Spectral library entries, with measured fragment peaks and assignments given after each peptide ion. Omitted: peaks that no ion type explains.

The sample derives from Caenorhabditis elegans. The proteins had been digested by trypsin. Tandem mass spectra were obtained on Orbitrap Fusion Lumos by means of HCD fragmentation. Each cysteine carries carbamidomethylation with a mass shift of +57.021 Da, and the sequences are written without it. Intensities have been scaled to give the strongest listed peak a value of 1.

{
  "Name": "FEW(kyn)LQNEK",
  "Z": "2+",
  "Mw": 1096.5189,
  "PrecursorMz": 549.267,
  "peaks": [[120.081, 0.567, "immonium F"], [129.103, 0.070, "y(1)-H2O"], [130.087, 0.036, "y(1)-NH3"], [147.113, 0.123, "y(1)"], [242.151, 0.049, "int LQ"], [244.094, 0.046, "int NE"], [249.125, 1.000, "a(2)"], [258.147, 0.056, "y(2)-H2O"], [276.159, 0.050, "y(2)"], [277.120, 0.449, "b(2)"], [302.115, 0.038, "int EW(kyn)-H2O"], [320.124, 0.034, "int EW(kyn)"], [372.152, 0.040, "int QNE"], [373.174, 0.070, "y(3)-NH3"], [390.201, 0.259, "y(3)"], [467.194, 0.101, "b(3)"], [485.239, 0.034, "int LQNE"], [500.249, 0.133, "y(4)-H2O"], [501.234, 0.203, "y(4)-NH3"], [518.260, 0.259, "y(4)"], [614.323, 0.035, "y(5)-NH3"], [631.344, 0.573, "y(5)"], [804.392, 0.337, "y(6)-NH3"], [821.418, 0.893, "y(6)"], [932.452, 0.073, "y(7)-H2O"], [933.441, 0.052, "y(7)-NH3"], [950.461, 0.321, "y(7)"]]
}
Match probability: 0.90